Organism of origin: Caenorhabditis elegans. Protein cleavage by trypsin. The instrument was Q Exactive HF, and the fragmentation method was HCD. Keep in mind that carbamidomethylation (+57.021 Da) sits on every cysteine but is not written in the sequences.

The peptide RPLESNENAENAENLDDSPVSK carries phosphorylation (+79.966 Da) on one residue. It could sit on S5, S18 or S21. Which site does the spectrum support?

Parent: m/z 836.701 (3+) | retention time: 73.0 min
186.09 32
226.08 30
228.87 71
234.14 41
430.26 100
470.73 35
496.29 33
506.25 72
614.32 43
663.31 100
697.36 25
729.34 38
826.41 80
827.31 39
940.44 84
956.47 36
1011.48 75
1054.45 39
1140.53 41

The signal assigned to y(2) at 234.14 and y(4) at 430.26 is compatible with S18 and not with S21. b(12)^2 at 663.31, b(7) at 826.41 and b(8) at 940.44 will fit S18 but will not fit S5. It is on S18, making the peptide RPLESNENAENAENLDDS[Phospho]PVSK.

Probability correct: 0.99
Peak identities: int. NA at 186.09; y(2) at 234.14; y(4) at 430.26; b(8)^2 at 470.73; b(4) at 496.29; b(9)^2 at 506.25; y(6)-H3PO4 at 614.32; b(12)^2 at 663.31; b(6) at 697.36; y(7)-H3PO4 at 729.34; b(7) at 826.41; y(7) at 827.31; b(8) at 940.44; y(9)-H3PO4 at 956.47; b(9) at 1011.48; y(9) at 1054.45; b(10) at 1140.53